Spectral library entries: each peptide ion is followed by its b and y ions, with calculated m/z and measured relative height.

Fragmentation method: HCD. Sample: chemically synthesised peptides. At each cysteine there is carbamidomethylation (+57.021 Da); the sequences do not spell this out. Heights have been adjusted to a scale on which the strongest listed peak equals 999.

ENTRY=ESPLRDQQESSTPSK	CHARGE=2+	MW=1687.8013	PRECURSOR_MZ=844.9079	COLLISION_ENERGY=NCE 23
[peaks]
331.198[999] "y3"
780.387[879] "y14++"
1358.618[574] "b12"
736.871[232] "y13++"
606.309[225] "y6"
991.469[158] "y9"
1083.506[136] "b9"
698.347[83] "b6"
432.245[75] "y4"
735.352[54] "y7"
147.113[36] "y1"
END

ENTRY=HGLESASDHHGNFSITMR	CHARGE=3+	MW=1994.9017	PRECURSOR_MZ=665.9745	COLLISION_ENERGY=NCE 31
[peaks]
925.456[999] "y8"
929.929[650] "y17++"
531.761[634] "y9++"
195.088[496] "b2"
797.342[462] "b8"
600.291[392] "y10++"
934.401[352] "b9"
1062.515[293] "y9"
901.418[248] "y16++"
780.355[173] "y14++"
868.435[172] "y7"
175.119[151] "y1"
844.876[145] "y15++"
308.172[129] "b3"
607.323[115] "y5"
754.392[113] "y6"
437.214[107] "b4"
536.234[92] "b10++"
467.704[62] "b9++"
407.207[62] "y3"
701.320[61] "y12++"
564.745[59] "b11++"
621.766[57] "b12++"
736.839[57] "y13++"
524.246[51] "b5"
595.283[45] "b6"
1199.574[44] "y10"
520.291[40] "y4"
682.315[39] "b7"
657.804[38] "y11++"
738.816[31] "b14++"
695.300[30] "b13++"
306.159[30] "y2"
845.882[18] "b16++"
1314.601[17] "y11"
1401.633[15] "y12"
END

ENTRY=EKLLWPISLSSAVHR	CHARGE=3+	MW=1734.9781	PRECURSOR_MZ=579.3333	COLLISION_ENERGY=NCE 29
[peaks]
656.347[999] "y6"
856.464[939] "y8"
533.804[782] "y10++"
569.315[544] "y5"
626.844[522] "y11++"
769.432[285] "y7"
482.283[250] "y4"
1066.600[233] "y10"
670.392[230] "b5"
411.246[226] "y3"
175.119[201] "y1"
328.677[195] "y6++"
428.735[184] "y8++"
371.229[182] "b3"
312.178[158] "y2"
384.226[156] "b6++"
627.858[130] "b11++"
739.928[129] "y13++"
385.219[120] "y7++"
484.313[108] "b4"
258.145[106] "b2"
969.548[102] "y9"
967.561[101] "b8"
767.445[88] "b6"
683.385[70] "y12++"
285.161[63] "y5++"
880.529[57] "b7"
1080.645[27] "b9"
485.277[24] "y9++"
440.768[22] "b7++"
241.645[20] "y4++"
156.593[19] "y2++"
END

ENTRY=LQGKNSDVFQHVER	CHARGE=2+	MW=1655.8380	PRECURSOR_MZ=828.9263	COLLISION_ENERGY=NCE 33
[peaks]
1230.586[999] "y10"
815.416[677] "y6"
914.484[650] "y7"
708.355[595] "y12++"
1116.543[580] "y9"
1415.703[569] "y12"
1117.564[524] "b10"
175.119[508] "y1"
242.150[450] "b2"
540.289[403] "y4"
1029.511[374] "y8"
304.162[293] "y2"
668.347[244] "y5"
541.309[223] "b5"
403.230[217] "y3"
299.171[192] "b3"
558.775[144] "y9++"
END

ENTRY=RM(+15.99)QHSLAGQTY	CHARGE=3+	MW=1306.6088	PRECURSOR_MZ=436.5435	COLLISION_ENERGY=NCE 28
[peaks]
182.081[999] "y1"
513.251[875] "b9++"
420.711[727] "b7++"
449.222[644] "b8++"
328.650[480] "b5++"
385.192[389] "b6++"
283.129[319] "y2"
897.436[176] "b8"
563.775[154] "b10++"
285.134[137] "b4++"
569.261[123] "b4"
656.293[103] "b5"
769.377[103] "b6"
840.414[90] "b7"
432.202[50] "b3"
1025.495[23] "b9"
END

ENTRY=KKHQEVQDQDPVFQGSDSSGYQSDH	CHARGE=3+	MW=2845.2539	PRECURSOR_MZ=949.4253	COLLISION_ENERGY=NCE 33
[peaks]
618.802[999] "b10++"
1139.424[844] "y11"
156.077[669] "y1"
716.863[646] "b12++"
1236.597[490] "b10"
667.328[480] "b11++"
358.136[459] "y3"
880.343[459] "y8"
706.279[401] "y6"
790.397[349] "b13++"
793.311[345] "y7"
750.426[297] "b6"
486.194[280] "y4"
1082.402[235] "y10"
271.104[225] "y2"
995.370[214] "y9"
805.840[200] "y15++"
993.511[199] "b8"
1414.551[188] "y13"
497.259[184] "b8++"
854.426[171] "b14++"
257.197[168] "b2"
878.484[162] "b7"
651.357[155] "b5"
129.102[153] "b2++"
561.289[146] "b9++"
649.258[139] "y5"
522.315[104] "b4"
1267.482[98] "y12"
1432.718[86] "b12"
439.746[78] "b7++"
394.256[75] "b3"
375.716[50] "b6++"
634.245[41] "y12++"
707.779[38] "y13++"
440.675[33] "y8++"
END

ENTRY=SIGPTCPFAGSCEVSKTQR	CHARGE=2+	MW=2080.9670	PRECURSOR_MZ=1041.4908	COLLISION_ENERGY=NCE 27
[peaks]
941.433[999] "y17++"
1466.706[696] "y13"
912.922[331] "y16++"
1151.547[290] "y10"
813.872[212] "y14++"
1222.584[141] "y11"
1626.736[119] "y14"
616.276[79] "b6"
619.352[78] "y5"
733.856[67] "y13++"
1007.494[64] "y8"
1727.784[61] "y15"
404.225[53] "y3"
1369.653[53] "y12"
1094.526[51] "y9"
997.975[48] "y18++"
END

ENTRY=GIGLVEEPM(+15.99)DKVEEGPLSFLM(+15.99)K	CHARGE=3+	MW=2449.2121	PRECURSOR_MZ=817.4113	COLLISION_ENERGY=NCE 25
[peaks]
1055.508[999] "y18++"
1005.974[799] "y17++"
876.931[667] "y15++"
228.134[490] "b3"
754.417[454] "y6"
1140.561[433] "y20++"
851.470[376] "y7"
908.491[361] "y8"
341.218[349] "b4"
941.452[301] "y16++"
171.113[258] "b2"
426.238[237] "y7++"
641.333[221] "y5"
942.460[219] "b9"
147.113[209] "y1"
698.372[199] "b7"
1037.534[199] "y9"
440.287[195] "b5"
1166.576[185] "y10"
554.301[165] "y4"
1112.050[159] "y19++"
697.373[117] "y12++"
569.329[100] "b6"
294.148[98] "y2"
END

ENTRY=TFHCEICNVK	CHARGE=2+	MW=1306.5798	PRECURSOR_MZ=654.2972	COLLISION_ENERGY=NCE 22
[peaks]
530.239[999] "y8++"
922.412[202] "y7"
386.182[145] "b3"
1059.471[83] "y8"
603.773[61] "y9++"
520.255[53] "y4"
762.381[50] "y6"
1161.482[50] "b9"
633.339[37] "y5"
788.340[36] "b6"
147.113[33] "y1"
675.255[31] "b5"
249.123[27] "b2"
546.213[27] "b4"
1062.413[23] "b8"
581.244[23] "b9++"
948.370[22] "b7"
360.224[20] "y3"
531.710[19] "b8++"
246.181[17] "y2"
END

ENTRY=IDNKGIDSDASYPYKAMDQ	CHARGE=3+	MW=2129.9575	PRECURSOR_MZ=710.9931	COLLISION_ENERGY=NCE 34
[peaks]
147.076[999] "y1"
852.392[663] "y7"
426.700[351] "y7++"
592.276[260] "y5"
262.103[223] "y2"
755.339[193] "y6"
479.727[145] "b9++"
229.118[134] "b2"
958.448[118] "b9"
528.278[116] "b5"
641.362[99] "b6"
1116.517[59] "b11"
843.421[57] "b8"
471.256[51] "b4"
1015.455[49] "y8"
834.399[47] "b15++"
1029.485[47] "b10"
343.161[45] "b3"
393.144[38] "y3"
464.181[26] "y4"
508.231[15] "y8++"
END

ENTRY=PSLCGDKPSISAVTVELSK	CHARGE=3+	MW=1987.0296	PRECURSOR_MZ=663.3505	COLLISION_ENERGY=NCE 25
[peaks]
845.938[999] "y16++"
902.480[846] "y17++"
676.388[791] "y6"
945.996[682] "y18++"
933.525[679] "y9"
775.456[639] "y7"
185.092[542] "b2"
607.298[493] "b12++"
758.350[401] "b7"
630.255[363] "b6"
765.922[352] "y15++"
656.832[345] "b13++"
528.263[330] "b10++"
298.176[307] "b3"
615.851[296] "y12++"
821.411[292] "b16++"
234.145[285] "y2"
147.113[247] "y1"
458.207[225] "b4"
707.356[209] "b14++"
575.340[207] "y5"
1230.694[173] "y12"
476.271[139] "y4"
347.229[138] "y3"
571.779[108] "b11++"
679.898[108] "y13++"
END

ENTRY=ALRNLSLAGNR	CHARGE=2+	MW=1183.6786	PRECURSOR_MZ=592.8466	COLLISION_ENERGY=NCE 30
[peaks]
844.464[999] "y8"
617.337[991] "y6"
175.119[835] "y1"
839.510[664] "b8"
1010.574[607] "b10"
341.230[482] "b3"
768.473[427] "b7"
417.220[419] "y4"
730.421[378] "y7"
185.128[358] "b2"
500.786[337] "y9++"
896.531[285] "b9"
655.389[269] "b6"
530.305[250] "y5"
568.357[119] "b5"
455.272[96] "b4"
END

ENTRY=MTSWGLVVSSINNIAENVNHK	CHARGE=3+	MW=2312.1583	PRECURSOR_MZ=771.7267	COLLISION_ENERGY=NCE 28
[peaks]
904.487[999] "y17++"
769.900[692] "y14++"
819.434[634] "y15++"
1041.042[615] "y19++"
811.406[598] "y7"
233.095[374] "b2"
997.526[350] "y18++"
1152.576[299] "y10"
720.365[290] "y13++"
875.976[264] "y16++"
924.490[252] "y8"
1091.566[227] "y20++"
676.849[162] "y12++"
740.369[139] "y6"
611.326[122] "y5"
1439.724[118] "y13"
398.215[100] "y3"
497.283[83] "y4"
147.113[76] "y1"
END